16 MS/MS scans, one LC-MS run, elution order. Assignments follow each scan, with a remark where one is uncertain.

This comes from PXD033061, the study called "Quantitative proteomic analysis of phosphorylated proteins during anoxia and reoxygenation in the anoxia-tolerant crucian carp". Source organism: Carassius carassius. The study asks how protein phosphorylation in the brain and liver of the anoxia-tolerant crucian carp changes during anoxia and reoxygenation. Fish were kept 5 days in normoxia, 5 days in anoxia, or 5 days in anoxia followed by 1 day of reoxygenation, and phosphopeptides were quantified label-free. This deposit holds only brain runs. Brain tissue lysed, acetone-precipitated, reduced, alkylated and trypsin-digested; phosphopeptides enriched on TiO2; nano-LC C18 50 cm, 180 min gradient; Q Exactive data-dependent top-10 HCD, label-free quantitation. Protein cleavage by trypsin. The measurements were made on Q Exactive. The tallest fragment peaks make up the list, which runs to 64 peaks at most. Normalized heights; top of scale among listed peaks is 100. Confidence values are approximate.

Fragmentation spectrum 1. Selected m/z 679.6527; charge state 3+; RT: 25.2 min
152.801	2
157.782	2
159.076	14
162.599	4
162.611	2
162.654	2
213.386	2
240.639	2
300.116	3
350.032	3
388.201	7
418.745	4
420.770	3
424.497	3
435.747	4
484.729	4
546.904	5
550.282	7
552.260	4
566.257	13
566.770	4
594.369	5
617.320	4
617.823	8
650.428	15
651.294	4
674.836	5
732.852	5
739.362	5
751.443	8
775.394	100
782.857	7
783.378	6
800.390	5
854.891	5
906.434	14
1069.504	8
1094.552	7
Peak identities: y5 = 550.282; y7 +PQ = 775.394; y7++ = 388.201; y8 +M = 906.434; y9 +Y = 1069.504; b8++ = 484.729; b9++ +Y = 566.257; b8-H3PO4++ = 435.747
Match: RKSSS(ph)TIQYMPQTNSTK - 25%; RKS(ph)SSTIQYMPQTNSTK - 25%; RKSS(ph)STIQYMPQTNSTK - 25%; RKSSST(ph)IQYMPQTNSTK - 15%
Neutral mass: 2035.936 Da

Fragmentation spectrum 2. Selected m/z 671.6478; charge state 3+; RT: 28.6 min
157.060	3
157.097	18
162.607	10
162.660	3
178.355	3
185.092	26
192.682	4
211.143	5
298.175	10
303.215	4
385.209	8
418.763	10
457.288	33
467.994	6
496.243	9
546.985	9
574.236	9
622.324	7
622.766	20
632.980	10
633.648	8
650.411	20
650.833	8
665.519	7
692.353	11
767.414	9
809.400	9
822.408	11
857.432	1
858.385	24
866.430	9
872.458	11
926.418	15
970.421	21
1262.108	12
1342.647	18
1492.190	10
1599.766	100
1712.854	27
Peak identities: y2 +RK = 303.215; y4 +PG = 457.288; y9 = 970.421; y17++ = 858.385; b2 +SP = 185.092; b3 +L = 298.175; b4 +S = 385.209; y9-H3PO4 = 872.458; y14-H3PO4++ = 650.833; y17-H3PO4++ = 809.400; b5-H2O = 496.243; b10-H2O = 926.418; a2 = 157.097
Match: SPLSETQGGSVSSATS(ph)PGRK - 65%; SPLSETQGGSVSS(ph)ATSPGRK - 10%; SPLSETQGGSVS(ph)SATSPGRK - 5%; SPLSETQGGSVSSAT(ph)SPGRK - 5%
Neutral mass: 2011.922 Da

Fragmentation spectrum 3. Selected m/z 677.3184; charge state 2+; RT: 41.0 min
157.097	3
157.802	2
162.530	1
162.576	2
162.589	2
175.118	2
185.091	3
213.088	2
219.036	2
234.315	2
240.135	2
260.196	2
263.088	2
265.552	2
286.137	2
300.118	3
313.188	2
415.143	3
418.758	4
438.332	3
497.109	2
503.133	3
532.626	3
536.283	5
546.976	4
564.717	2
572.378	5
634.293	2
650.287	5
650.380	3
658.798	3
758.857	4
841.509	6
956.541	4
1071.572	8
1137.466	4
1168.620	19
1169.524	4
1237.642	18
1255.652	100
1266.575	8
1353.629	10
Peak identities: y2 +LK = 260.196; y5 +PSK = 572.378; y10 = 1169.524; y11 +P = 1266.575; b2 +SP = 185.091; b3 +D = 300.118; b4 +D = 415.143; y8-H3PO4 = 841.509; y9-H3PO4 = 956.541; y10-H3PO4 = 1071.572; y10-H3PO4++ = 536.283; y11-H3PO4 = 1168.620; a2 = 157.097; p = 1353.629; internal-PSK = 313.188
Match: SPDDSLS(ph)PSKLK - 80%; SPDDS(ph)LSPSKLK - 20%
Neutral mass: 1352.622 Da

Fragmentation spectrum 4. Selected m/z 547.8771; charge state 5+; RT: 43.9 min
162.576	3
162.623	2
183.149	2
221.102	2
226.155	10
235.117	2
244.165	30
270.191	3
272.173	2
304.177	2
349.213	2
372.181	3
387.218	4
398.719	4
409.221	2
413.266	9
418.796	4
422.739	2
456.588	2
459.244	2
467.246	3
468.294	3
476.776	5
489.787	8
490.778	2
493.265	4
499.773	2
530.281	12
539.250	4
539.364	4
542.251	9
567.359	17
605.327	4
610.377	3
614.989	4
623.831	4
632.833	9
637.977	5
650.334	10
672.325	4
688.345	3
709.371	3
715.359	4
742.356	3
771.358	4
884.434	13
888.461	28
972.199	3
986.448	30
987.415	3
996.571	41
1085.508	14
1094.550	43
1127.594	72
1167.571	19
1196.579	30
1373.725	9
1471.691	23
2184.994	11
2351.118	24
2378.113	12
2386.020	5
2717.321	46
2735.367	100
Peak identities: y2 +PK = 244.165; y7++ = 398.719; y8++ +H = 467.246; y10 +PP = 1127.594; y11++ +H = 632.833; b2 +RI = 270.191; b4 +PT = 468.294; b5 +V = 567.359; b8 +HS(ph)D = 986.448; b9++ +P = 542.251; b10 +L = 1196.579; b11++ +F = 672.325; b12 +Q = 1471.691; y2-H2O = 226.155; y11-H2O++ = 623.831; y12-NH3++ = 688.345; y20-H2O = 2351.118; b7-H3PO4++ = 387.218; b8-H3PO4 = 888.461; b9-H3PO4++ = 493.265; b12-H3PO4 = 1373.725; a5 = 539.364; p = 2735.367; internal-HP = 235.117
Match: RIPTVHS(ph)DPLFQHPPHSSQHLPK - 99%
Formula: C120H184N37O35P
Error: -0.1 ppm
Intensity explained: 57%
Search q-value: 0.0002
Neutral mass: 2734.349 Da
Order taken from the database: R1-I2, P3-T4, H6-D8, S17-L21, P22-K23

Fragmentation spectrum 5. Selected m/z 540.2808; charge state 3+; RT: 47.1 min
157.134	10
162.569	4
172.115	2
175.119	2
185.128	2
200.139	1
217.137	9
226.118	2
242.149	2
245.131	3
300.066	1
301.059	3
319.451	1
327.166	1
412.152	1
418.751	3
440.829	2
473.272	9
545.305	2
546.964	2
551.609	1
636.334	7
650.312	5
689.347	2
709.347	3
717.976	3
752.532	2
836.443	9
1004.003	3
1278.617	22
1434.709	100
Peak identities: y1 +R = 175.119; y4 +QIE = 545.305; y10 = 1278.617; y11++ +V = 689.347; y12 +G = 1434.709; b2 +AI = 185.128; b3 +G = 242.149; y12-NH3++ = 709.347; a2 = 157.134
Match: AIGVSNFNRDQIER - 90%
Formula: C68H111N23O23
Error: -1.1 ppm
Intensity explained: 66%
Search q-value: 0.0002
Neutral mass: 1617.821 Da
Order taken from the database: A1-I2, S5-D10, Q11-E13

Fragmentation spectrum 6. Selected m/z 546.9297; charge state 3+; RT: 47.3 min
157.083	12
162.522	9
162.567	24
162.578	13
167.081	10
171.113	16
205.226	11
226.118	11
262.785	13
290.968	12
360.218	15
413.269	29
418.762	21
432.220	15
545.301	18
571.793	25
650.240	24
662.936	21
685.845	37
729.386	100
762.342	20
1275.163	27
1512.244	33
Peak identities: y3 +QER = 432.220; y4 +L = 545.301; y6 +PS = 729.386; b2 +GL = 171.113; y10-H3PO4++ = 571.793; y12-H3PO4++ = 685.845
Match: GLEVS(ph)TKDPSLQER - 55%; GLEVST(ph)KDPSLQER - 35%
Neutral mass: 1637.767 Da

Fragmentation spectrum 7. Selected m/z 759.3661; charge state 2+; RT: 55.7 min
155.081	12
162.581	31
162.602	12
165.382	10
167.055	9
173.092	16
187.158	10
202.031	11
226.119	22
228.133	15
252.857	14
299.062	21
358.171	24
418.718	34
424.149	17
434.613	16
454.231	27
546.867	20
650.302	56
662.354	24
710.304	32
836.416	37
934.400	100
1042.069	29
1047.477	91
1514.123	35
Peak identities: y7 = 934.400; y8 +I = 1047.477; b2 +AT = 173.092; b4 +AN = 358.171; y7-H3PO4 = 836.416; y7-H3PO4++ = 418.718; b2-H2O = 155.081; b3-H2O = 226.119; b5-NH3 = 454.231; internal-NL = 228.133
Match: ATANLIFEEKKS(ph)S - 45%; ATANLIFEEKKSS(ph) - 40%
Neutral mass: 1516.718 Da

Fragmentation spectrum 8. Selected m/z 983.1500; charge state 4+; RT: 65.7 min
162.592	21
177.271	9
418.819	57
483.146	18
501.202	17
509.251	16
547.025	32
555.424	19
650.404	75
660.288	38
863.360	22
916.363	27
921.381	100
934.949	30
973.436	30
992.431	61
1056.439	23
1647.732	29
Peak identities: y6 = 660.288; y9 +SSS = 921.381; y10 +A = 992.431; b8 = 973.436; internal-DHDD = 483.146
Match: TYHLTQNDSQDAS(ph)AEQSDHDDEVASLASSSGNC(cam)GPR - 15%; TYHLTQNDSQDASAEQS(ph)DHDDEVASLASSSGNC(cam)GPR - 15%; TYHLTQNDS(ph)QDASAEQSDHDDEVASLASSSGNC(cam)GPR - 10%; TYHLTQNDSQDASAEQSDHDDEVAS(ph)LASSSGNC(cam)GPR - 10%
Neutral mass: 3928.571 Da

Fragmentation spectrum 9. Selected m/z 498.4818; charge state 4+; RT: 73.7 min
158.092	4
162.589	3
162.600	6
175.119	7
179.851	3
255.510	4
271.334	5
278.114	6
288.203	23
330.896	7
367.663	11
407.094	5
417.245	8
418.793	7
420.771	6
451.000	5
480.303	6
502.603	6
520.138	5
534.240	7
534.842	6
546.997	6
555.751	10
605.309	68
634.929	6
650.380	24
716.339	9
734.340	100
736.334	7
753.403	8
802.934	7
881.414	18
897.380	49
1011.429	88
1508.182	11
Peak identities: y1 +R = 175.119; y2 +L = 288.203; y3 +E = 417.245; y5 +GM = 605.309; y6 +E = 734.340; y7 +F = 881.414; b5 = 534.240; b7++ +AE = 367.663; b8 +Y = 897.380; b9 +N = 1011.429; b10++ +V = 555.751; y1-NH3 = 158.092; y6-H2O = 716.339; internal-YN = 278.114
Match: THHSAAEYNVFEGMELR - 99%
Formula: C86H127N25O28S
Error: -1.1 ppm
Intensity explained: 74%
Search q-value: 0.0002
Neutral mass: 1989.898 Da
Order taken from the database: T1-A5, A6-E7, G13-M14

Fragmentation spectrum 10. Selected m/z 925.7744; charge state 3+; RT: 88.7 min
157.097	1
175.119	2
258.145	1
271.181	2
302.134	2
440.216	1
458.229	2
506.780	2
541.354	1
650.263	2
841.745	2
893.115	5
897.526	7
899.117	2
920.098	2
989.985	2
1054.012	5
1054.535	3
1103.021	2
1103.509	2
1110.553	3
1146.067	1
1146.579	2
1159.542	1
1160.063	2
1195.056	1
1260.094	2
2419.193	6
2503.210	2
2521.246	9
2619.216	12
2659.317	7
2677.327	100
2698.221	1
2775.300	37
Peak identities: y1 +R = 175.119; y4 +PIR = 541.354; y4++ = 271.181; y7 +LNE = 897.526; y8++ +D = 506.780; y18++ = 1159.542; y19++ +A = 1195.056; y21 +TE = 2619.216; b2 +GV = 157.097; b3 +T = 258.145; b5 +EA = 458.229; y16-H3PO4++ = 989.985; y17-H3PO4++ = 1054.012; y18-H3PO4++ = 1110.553; y19-H3PO4++ = 1146.067; y21-H3PO4 = 2521.246; b5-H2O = 440.216; b22-H3PO4 = 2503.210; p-H3PO4+++ = 893.115; p-NH3+++ = 920.098; p = 2775.300; internal-TEA = 302.134
Match: GVTEAIQS(ph)FSYRSQEDLNEPIRR - 30%; GVTEAIQSFSYRS(ph)QEDLNEPIRR - 30%; GVTEAIQSFS(ph)YRSQEDLNEPIRR - 25%
Neutral mass: 2774.301 Da

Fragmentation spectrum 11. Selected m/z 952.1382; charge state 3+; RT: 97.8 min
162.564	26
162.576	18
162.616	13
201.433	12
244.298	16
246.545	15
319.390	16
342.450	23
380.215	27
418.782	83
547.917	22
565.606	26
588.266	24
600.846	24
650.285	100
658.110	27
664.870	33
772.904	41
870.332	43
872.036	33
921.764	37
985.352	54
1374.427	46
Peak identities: y7 = 870.332; y8 +D = 985.352; b7++ = 380.215; b11++ = 600.846; b12++ +Q = 664.870; b14++ +ES = 772.904
Match: RPPASLHISLQQESIVLDDS(ph)PSQEK - 45%; RPPASLHISLQQESIVLDDSPS(ph)QEK - 40%
Neutral mass: 2853.393 Da

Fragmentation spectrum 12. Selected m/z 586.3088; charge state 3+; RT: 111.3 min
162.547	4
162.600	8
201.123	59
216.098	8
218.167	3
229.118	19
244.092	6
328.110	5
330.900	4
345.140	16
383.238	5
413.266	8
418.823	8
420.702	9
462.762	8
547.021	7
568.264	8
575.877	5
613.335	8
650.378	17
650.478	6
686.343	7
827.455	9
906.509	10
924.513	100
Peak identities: y3 +HVK = 383.238; y5 +TE = 613.335; y7 +TL = 827.455; y8 +P = 924.513; y8++ = 462.762; b2 +DL = 229.118; b6 = 686.343; y8-H2O = 906.509; a2 = 201.123; internal-TN = 216.098; internal-NE = 244.092; internal-TNE = 345.140
Match: DLLTNEFPTLTEHVK - 90%
Formula: C79H125N19O26
Error: +0.1 ppm
Intensity explained: 74%
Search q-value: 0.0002
Neutral mass: 1755.905 Da
Order taken from the database: D1-L2, L3-E6, T9-L10, T11-E12, H13-K15

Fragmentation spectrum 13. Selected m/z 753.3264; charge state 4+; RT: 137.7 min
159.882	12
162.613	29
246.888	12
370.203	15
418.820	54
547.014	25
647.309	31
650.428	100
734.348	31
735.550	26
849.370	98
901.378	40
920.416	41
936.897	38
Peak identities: y5 = 647.309; y6 +S = 734.348; y7 +D = 849.370; y8 +A = 920.416; b14++ = 901.378; b15++ +A = 936.897; b3-H2O++ = 162.613
Match: RKGHY(ph)EFPSMEDIMAAFADSSEQQR - 85%; RKGHYEFPS(ph)MEDIMAAFADSSEQQR - 5%
Formula: C125H189N36O45PS2
Error: -0.7 ppm
Intensity explained: 56%
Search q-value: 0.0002
Neutral mass: 3009.276 Da
Order taken from the database: R1-M14, A16-F17, S21-R25

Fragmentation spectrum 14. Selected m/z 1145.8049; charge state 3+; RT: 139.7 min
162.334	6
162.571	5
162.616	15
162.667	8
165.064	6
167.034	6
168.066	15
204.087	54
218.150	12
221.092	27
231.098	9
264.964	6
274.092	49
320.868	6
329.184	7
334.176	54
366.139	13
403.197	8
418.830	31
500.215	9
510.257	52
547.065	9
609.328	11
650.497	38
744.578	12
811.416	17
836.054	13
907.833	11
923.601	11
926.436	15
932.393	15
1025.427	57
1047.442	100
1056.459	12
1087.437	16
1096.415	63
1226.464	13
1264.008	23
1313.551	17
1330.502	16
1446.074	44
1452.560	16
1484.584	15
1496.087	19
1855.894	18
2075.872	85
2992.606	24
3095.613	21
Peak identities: y2 +AK = 218.150; y4 +YE = 510.257; y5 +V = 609.328; y7 +TT = 811.416; y12 = 1452.560; b2 +YG = 221.092; b3 +L = 334.176; b8 = 926.436; y3-H2O = 329.184; y25-H3PO4++ = 1446.074; b22-H3PO4++ = 1264.008; b26-H3PO4++ = 1496.087
Match: YGLLSNYDDTMEMAHLES(ph)DEDDTTVYEAK - 85%
Formula: C142H212N33O60PS2
Error: +5.7 ppm
Intensity explained: 27%
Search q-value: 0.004
Neutral mass: 3434.393 Da
Order taken from the database: Y1-G2, L4-D8, D9-E17, S18-D22, Y26-E27, A28-K29

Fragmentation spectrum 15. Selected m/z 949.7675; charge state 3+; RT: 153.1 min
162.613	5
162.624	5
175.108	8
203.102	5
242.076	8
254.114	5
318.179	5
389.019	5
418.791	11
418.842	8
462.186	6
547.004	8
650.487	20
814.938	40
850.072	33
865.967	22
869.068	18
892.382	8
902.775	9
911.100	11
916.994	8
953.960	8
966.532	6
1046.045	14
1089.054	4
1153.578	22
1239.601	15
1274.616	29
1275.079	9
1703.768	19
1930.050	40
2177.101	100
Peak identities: y14++ = 814.938; y17 +SLT = 1930.050; y19 +SC(cam) = 2177.101; y19++ = 1089.054; y20++ +E = 1153.578; y22++ +GD = 1239.601; b2 +TT = 203.102; a2 = 175.108
Match: TTS(ph)GDESC(cam)SLTSFRPATLTVTNFFK - 80%; T(ph)TSGDESC(cam)SLTSFRPATLTVTNFFK - 5%
Neutral mass: 2846.281 Da

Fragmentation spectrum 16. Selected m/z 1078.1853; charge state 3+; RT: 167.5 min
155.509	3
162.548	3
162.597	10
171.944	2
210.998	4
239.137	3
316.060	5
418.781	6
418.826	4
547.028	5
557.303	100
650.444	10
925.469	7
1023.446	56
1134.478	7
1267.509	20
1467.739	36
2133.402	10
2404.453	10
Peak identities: y5 = 557.303; y9 = 1023.446; y11 +DE = 1267.509; b15 = 1467.739; y9-H3PO4 = 925.469; y10-H2O = 1134.478
Match: VLGFGSSFLSSASNLISAVQDEPSTT(ph)PPTSR - 35%; VLGFGSSFLSSASNLISAVQDEPS(ph)TTPPTSR - 10%; VLGFGSSFLSSASNLISAVQDEPST(ph)TPPTSR - 10%
Neutral mass: 3231.534 Da